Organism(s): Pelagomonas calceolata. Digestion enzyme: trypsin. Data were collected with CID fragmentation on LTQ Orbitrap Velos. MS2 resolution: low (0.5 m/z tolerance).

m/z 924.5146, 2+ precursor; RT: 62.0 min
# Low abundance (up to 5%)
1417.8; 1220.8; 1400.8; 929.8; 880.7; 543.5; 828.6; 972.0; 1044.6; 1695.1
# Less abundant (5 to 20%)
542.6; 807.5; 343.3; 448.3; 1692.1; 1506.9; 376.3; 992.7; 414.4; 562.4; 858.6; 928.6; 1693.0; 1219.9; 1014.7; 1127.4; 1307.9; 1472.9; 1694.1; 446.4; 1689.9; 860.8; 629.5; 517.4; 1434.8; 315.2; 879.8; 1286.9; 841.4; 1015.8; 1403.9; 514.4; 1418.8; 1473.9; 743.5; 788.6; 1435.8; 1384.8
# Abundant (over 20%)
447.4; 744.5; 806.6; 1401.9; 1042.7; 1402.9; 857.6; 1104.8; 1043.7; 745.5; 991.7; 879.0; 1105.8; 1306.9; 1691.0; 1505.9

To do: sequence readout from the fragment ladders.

The precursor, m/z 924.5146 with charge state 2+, has neutral mass 1847.015 Da.

Take water plus a proton (19.018) as the start and read the y series from the C-terminus:
y1 376.3: +357.3 = K(+229.16)
y2 447.4: +71.1 = A
y3 562.4: +115.0 = D
y5 806.6: +244.2 = a gap that may be D + E, or F + P, or L/I + M, or M(+15.99) + P (this step gives no order)
y7 991.7: +185.1 = a gap that may be A + N, or G + Q (this step gives no order)
y8 1104.8: +113.1 = L/I
y9 1219.9: +115.1 = D
y10 1306.9: +87.0 = S
y11 1434.8: +127.9 = Q
y12 1505.9: +71.1 = A
Step from the last y ion to MH+: 342.1 = L/I with the terminal +229.16

From a start of one proton (1.007), the b ions read from the N-terminal end:
b1 343.3: +342.3 = L/I with the terminal +229.16
b2 414.4: +71.1 = A
b3 542.6: +128.2 = Q
b4 629.5: +86.9 = S
b5 744.5: +115.0 = D
b6 857.6: +113.1 = L/I
b7 928.6: +71.0 = A
b8 1042.7: +114.1 = N
b10 1286.9: +244.2 = a gap that may be D + E, or F + P, or L/I + M, or M(+15.99) + P (this step gives no order)
b11 1401.9: +115.0 = D
b12 1472.9: +71.0 = A
MH+ minus water minus the last b ion: 357.1 = K(+229.16)

What the steps support is (+229.16)-LAQSDLAN[244.2]DAK(+229.16); they leave the rest open. L = Leu or Ile.

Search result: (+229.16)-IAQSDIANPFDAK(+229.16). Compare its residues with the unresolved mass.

PF weighs 244.121, for the gap of 244.2.
Calculated mass 1847.019 Da; observed 1847.015 Da.

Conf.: 99%
Peak annotations: a1 315.2 | b1 343.3 | y1 376.3 | b2 414.4 | y2 447.4 | y2 13C 448.3 | a3 514.4 | b3 542.6 | b3 13C 543.5 | y3 562.4 | b4 629.5 | b5 744.5 | b5 13C 745.5 | y5-18 788.6 | y5 806.6 | y5 13C 807.5 | b6 857.6 | b6 13C 858.6 | b7 928.6 | b7 13C 929.8 | y7 991.7 | y7 13C 992.7 | a8 1014.7 | b8 1042.7 | b8 13C 1043.7 | y8 1104.8 | y8 13C 1105.8 | y9 1219.9 | y9 13C 1220.8 | b10 1286.9 | y10 1306.9 | y10 13C 1307.9 | b11-17 1384.8 | b11 1401.9 | b11 13C 1402.9 | y11-17 1417.8 | y11 1434.8 | y11 13C 1435.8 | b12 1472.9 | b12 13C 1473.9 | y12 1505.9 | y12 13C 1506.9